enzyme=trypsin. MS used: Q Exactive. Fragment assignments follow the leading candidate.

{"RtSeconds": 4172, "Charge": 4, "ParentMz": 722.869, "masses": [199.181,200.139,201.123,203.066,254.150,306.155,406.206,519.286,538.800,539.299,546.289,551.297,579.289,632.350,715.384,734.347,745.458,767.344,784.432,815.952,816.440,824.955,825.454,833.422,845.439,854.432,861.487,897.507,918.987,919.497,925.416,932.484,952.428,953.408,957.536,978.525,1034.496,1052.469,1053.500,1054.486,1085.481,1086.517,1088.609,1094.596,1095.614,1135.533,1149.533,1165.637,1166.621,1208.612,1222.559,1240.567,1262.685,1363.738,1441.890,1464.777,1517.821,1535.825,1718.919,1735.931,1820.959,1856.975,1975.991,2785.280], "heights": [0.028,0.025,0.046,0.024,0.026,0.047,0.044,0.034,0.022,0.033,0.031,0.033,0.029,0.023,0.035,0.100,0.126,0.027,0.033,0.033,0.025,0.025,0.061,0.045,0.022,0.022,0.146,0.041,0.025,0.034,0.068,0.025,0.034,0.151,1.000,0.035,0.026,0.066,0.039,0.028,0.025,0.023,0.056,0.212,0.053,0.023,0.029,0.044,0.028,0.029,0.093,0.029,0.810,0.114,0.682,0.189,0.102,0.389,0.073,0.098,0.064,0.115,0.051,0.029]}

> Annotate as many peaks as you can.
406.206 y(4); 519.286 y(5) +L; 745.458 y(7) +LL; 957.536 y(9) +PD; 1094.596 y(10) +H; 1165.637 y(11) +A; 1262.685 y(12) +P; 1363.738 y(13) +T; 1464.777 y(14) +T; 1535.825 y(15) +A; 824.955 y(16) 2+ +L; 1735.931 y(17) +S; 918.987 y(18) 2+ +T; 767.344 b(8); 953.408 b(9) +W; 1052.469 b(10) +V; 1240.567 b(12) +TS; 538.800 y(10)-H2O 2+; 539.299 y(10)-NH3 2+; 1517.821 y(15)-H2O; 815.952 y(16)-H2O 2+; 816.440 y(16)-NH3 2+; 1718.919 y(17)-NH3; 254.150 b(3)-H2O; 1135.533 b(11)-H2O; 1222.559 b(12)-H2O; 925.416 a(9); 201.123 internal-VT; 306.155 internal-PAH

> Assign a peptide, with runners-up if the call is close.
#1 GTLEGHN[Deamidated]GWVTSLATTPAHPDLLLSGSR: 90%

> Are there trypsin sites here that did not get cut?
Zero missed sites.

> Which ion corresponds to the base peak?
You are looking at y(9) at m/z 957.536, which corresponds to the last 9 residues (PDLLLSGSR), charge 1+.

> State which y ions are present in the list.
y4, y5, y7, y9, y10, y11, y12, y13, y14, y15, y16, y17 and y18.

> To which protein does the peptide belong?
Small ribosomal subunit protein RACK1 (ASC1, P83774), residues 11 to 38.